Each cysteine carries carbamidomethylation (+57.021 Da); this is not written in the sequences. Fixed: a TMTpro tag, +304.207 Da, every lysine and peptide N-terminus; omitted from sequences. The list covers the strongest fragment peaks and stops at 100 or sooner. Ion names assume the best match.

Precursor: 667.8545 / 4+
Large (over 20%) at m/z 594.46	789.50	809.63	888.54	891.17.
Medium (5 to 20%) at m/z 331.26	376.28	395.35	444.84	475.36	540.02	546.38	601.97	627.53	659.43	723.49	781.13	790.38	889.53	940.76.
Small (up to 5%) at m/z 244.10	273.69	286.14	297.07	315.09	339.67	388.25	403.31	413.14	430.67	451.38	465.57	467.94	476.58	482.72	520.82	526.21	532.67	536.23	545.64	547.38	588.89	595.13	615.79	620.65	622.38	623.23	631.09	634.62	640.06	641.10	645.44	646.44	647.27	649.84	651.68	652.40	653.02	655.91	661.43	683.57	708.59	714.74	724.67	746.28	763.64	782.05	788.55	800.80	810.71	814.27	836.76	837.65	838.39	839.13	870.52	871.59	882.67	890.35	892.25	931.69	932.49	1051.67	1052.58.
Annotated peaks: 376.28 b1; 444.84 b6^2+; 467.94 y5^2+; 475.36 b2; 546.38 b3; 547.38 b3 M+1; 594.46 y12^3+; 601.97 y7^2+; 627.53 y13^3+; 659.43 y8^2+; 723.49 y9^2+; 781.13 y10^2+; 788.55 y4-NH3; 789.50 b5; 809.63 y11^2+; 888.54 b6; 889.53 b6 M+1; 891.17 y12^2+; 932.49 b14^2+; 940.76 y13^2+; 1051.67 b7; 1052.58 b7 M+1
First choice: AVADQVYGDQDMHEVVRK (prob. 99%)
PTMs: only the fixed ones
Molecular formula: C103[13C]14H188N28[15N]4O36S
Calculated monoisotopic mass: 2667.3936 Da
Share of listed intensity explained: 75%
Bond coverage: 12 of 17
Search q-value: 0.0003
Neutral mass: 2667.389 Da
Order taken from the database: D4-Q5, M12-H13, V15-K18

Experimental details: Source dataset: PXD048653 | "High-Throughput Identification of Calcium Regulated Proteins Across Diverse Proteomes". The sample was sourced from Homo sapiens. Conditions of this sample: strain: HEK293T; material: cell lysate, soluble fraction after heating; treatment: thermal gradient 42-62 °C (PISA); fraction: 2. The sample was digested using trypsin. Instrument: Orbitrap Eclipse (fragmentation by CID). The fragment scans are low resolution (about ±0.5 m/z).